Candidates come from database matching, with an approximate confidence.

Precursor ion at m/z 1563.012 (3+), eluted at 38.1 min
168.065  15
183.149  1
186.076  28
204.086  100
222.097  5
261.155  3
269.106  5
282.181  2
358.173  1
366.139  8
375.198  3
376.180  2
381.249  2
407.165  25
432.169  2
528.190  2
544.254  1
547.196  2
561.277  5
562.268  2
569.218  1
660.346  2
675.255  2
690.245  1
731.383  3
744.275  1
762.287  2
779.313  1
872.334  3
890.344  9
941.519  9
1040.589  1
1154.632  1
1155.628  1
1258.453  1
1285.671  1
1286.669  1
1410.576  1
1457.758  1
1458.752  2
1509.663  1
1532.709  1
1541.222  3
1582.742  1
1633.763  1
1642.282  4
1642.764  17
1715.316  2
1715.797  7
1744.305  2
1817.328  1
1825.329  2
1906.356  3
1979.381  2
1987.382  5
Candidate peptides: none found
Observed mass: 4686.014 Da

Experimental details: Proteins were digested with trypsin. MS2 fragmentation method: HCD.